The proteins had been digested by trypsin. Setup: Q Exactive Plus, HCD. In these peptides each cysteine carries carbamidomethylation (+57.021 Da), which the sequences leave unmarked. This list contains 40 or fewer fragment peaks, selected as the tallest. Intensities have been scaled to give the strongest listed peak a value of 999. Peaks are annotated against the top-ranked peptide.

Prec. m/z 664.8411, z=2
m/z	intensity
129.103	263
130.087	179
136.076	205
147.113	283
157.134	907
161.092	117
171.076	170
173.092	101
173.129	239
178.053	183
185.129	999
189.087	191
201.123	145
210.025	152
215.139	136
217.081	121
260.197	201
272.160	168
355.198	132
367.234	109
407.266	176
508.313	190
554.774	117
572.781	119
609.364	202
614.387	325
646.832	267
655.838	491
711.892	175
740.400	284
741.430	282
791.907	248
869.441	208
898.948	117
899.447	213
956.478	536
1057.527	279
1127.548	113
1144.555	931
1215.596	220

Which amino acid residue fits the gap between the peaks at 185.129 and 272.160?
Here the gap is 87.031, a match for serine (S) with its residue mass of 87.032.

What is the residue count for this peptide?
The peptide is 12 residues long.

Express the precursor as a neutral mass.
1327.668 Da, obtained as 2 × (m/z − 1.00728).

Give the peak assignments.
129.103 is y1-H2O | 130.087 is y1-NH3 | 147.113 is y1 | 157.134 is a2 | 161.092 is internal ST-CO | 171.076 is internal ST-H2O | 185.129 is b2 | 189.087 is internal ST | 217.081 is internal SE | 260.197 is y2 | 272.160 is b3 | 355.198 is b4-H2O | 407.266 is y3 | 508.313 is y4 | 572.781 is y10++ | 609.364 is y5 | 655.838 is precursor-H2O++ | 740.400 is y6 | 869.441 is y7 | 956.478 is y8 | 1057.527 is y9 | 1144.555 is y10 | 1215.596 is y11

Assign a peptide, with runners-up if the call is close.
IASTSEMTTFLK (prob. 99%)

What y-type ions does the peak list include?
y1, y2, y3, y4, y5, y6, y7, y8, y9, y10 and y11.